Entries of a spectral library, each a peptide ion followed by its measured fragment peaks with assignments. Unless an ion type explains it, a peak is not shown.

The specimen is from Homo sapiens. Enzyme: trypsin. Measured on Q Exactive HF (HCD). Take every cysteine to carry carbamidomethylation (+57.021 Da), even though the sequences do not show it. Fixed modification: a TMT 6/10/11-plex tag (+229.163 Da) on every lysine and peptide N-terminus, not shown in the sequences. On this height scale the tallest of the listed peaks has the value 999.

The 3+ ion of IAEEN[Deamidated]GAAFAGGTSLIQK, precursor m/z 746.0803
<pre>
120.081, 999 = immonium F
230.170, 941 = tag ion
376.275, 843 = y1
986.500, 570 = b8
844.425, 485 = b6
504.334, 444 = y2
915.463, 405 = b7
617.419, 333 = y3
787.403, 225 = b5
343.254, 161 = b1
543.334, 138 = b3
887.467, 124 = a7
487.308, 124 = y2-17
414.291, 114 = b2
672.378, 114 = b4
315.259, 111 = a1
817.535, 111 = y5
730.503, 99 = y4
1133.568, 91 = b9
1032.626, 66 = y8
</pre>
Probability: 99%

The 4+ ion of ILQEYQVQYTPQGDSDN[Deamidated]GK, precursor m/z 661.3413
<pre>
136.076, 999 = immonium Y
433.297, 790 = y2
230.170, 766 = tag ion
713.440, 743 = b4
376.276, 501 = y1
548.325, 378 = y3
584.397, 342 = b3
343.254, 296 = b1
456.338, 291 = b2
1004.562, 234 = b6
226.119, 201 = internal PQ
876.503, 183 = b5
315.259, 151 = a1
685.445, 137 = a4
292.129, 119 = internal YQ
398.167, 114 = internal PQGD
228.134, 103 = internal QV
663.351, 98 = y4
247.108, 83 = internal YT-18
750.383, 83 = y5
922.431, 83 = y7
265.119, 65 = internal YT
848.509, 65 = a5
976.567, 64 = a6
198.124, 58 = internal PQ-28
</pre>
Probability: 99%

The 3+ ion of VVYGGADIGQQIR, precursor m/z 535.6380
<pre>
601.342, 999 = y5
428.307, 716 = b2
329.238, 506 = b1
705.413, 499 = b5
230.170, 480 = tag ion
891.478, 474 = b7
136.076, 409 = immonium Y
175.119, 384 = y1
591.371, 267 = b3
648.392, 252 = b4
301.243, 210 = a1
714.425, 203 = y6
186.087, 193 = internal GQ
314.146, 143 = internal GQQ
158.092, 132 = y1-17
829.453, 128 = y7
416.261, 113 = y3
288.203, 111 = y2
544.320, 109 = y4
776.451, 94 = b6
400.312, 85 = a2
584.315, 84 = y5-17
271.176, 69 = y2-17
399.235, 59 = y3-17
748.456, 55 = a6
677.417, 52 = a5
244.093, 50 = internal GAD
563.376, 48 = a3
214.155, 48 = internal QI-28
187.071, 48 = internal AD
527.294, 39 = y4-17
427.230, 38 = internal IGQQ
242.150, 35 = internal QI
301.114, 33 = internal GGAD
</pre>
Probability: 99%

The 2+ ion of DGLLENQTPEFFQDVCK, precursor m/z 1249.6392
<pre>
230.170, 999 = tag ion
515.303, 769 = b3
487.308, 723 = a3
402.219, 584 = b2
628.387, 528 = b4
536.306, 498 = y2
345.197, 485 = b1
635.375, 468 = y3
871.473, 389 = b6
757.429, 383 = b5
376.276, 353 = y1
999.531, 245 = b7
227.103, 222 = internal PE
750.401, 197 = y4
600.392, 165 = a4
878.460, 163 = y5
374.171, 130 = internal PEF
1398.690, 115 = y9
374.223, 113 = a2
971.534, 100 = a7
120.081, 95 = immonium F
1172.590, 87 = y7
764.323, 67 = internal PEFFQD
</pre>
Probability: 99%

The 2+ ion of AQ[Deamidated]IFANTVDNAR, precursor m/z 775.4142
<pre>
230.170, 999 = tag ion
430.250, 860 = b2
360.199, 859 = y3
690.402, 477 = b4
175.119, 475 = y1
543.334, 463 = b3
301.207, 315 = b1
761.439, 294 = b5
402.255, 257 = a2
273.212, 249 = a1
875.482, 222 = b6
158.092, 208 = y1-17
343.172, 206 = y3-17
1007.491, 191 = y9
120.081, 179 = immonium F
515.339, 157 = a3
1120.574, 148 = y10
860.422, 124 = y8
186.087, 101 = internal AN
246.156, 99 = y2
976.530, 93 = b7
662.408, 92 = a4
1249.617, 88 = y11
112.087, 70 = immonium R-17
1190.627, 70 = b9
958.519, 69 = b7-18
229.130, 65 = y2-17
216.098, 64 = internal NT
475.226, 64 = y4
230.077, 60 = internal DN
198.087, 56 = internal NT-18
458.200, 55 = y4-17
772.357, 50 = y7-17
</pre>
Probability: 99%

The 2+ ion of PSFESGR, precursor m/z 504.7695
<pre>
230.170, 999 = tag ion
175.119, 486 = y1
319.172, 475 = y3
158.092, 452 = y1-17
690.366, 320 = b4
414.255, 288 = b2
561.323, 272 = b3
120.081, 244 = immonium F
662.371, 222 = a4
533.328, 197 = a3
112.087, 192 = immonium R-17
215.114, 133 = y2-17
302.146, 126 = y3-17
682.315, 125 = y6
232.140, 90 = y2
386.260, 84 = a2
777.397, 83 = b5
448.215, 81 = y4
595.284, 77 = y5
543.313, 61 = b3-18
396.244, 57 = b2-18
749.404, 55 = a5
759.387, 37 = b5-18
</pre>
Probability: 99%